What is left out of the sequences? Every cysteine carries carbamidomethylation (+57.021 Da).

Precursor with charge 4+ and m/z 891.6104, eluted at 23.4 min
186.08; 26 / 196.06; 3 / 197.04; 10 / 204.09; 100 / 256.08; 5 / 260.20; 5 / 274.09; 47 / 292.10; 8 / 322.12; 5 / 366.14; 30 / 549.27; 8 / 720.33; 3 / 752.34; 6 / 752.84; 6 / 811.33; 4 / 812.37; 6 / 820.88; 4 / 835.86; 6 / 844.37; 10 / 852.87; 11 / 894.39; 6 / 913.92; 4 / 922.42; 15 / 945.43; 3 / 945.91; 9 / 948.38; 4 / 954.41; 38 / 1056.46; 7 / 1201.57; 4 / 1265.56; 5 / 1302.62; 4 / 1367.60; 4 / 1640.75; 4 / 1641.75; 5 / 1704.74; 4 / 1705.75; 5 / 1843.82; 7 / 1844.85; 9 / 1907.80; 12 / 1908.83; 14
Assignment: SNHTGFLHM[+15.9949]DCEIK, glycosylated (about 1858 Da of glycan, composition uncertain), taking the precursor as the M+1 isotope peak
Confidence: strong, 90%
Precursor neutral mass: 3562.412 Da
Ion assignments:
186.08  HexNAc-H2O oxonium
204.09  HexNAc oxonium
260.20  y(2)
322.12  b(3)-NH3
366.14  HexHexNAc oxonium
549.27  y(4)
720.33  y(12)-CH4SO²⁺
752.34  y(12)²⁺
752.84  y(12)²⁺+i
811.33  y(6)
852.87  Y0²⁺
948.38  y(7)
954.41  Y1²⁺
1265.56  y(10)
1302.62  y(11)-CH4SO
1704.74  Y0
1705.75  Y0+i

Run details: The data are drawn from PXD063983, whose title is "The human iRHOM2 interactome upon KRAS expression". Species sampled: Homo sapiens. Sample details: material: cells (anti-HA immunoprecipitate); genotype: HA-iRhom2 wild type; treatment: GFP control; medium: DMEM high glucose with 10% FBS; extract: anti-HA pull-down, on-bead tryptic digest. Digestion was done with trypsin. These are HCD spectra acquired on Q Exactive.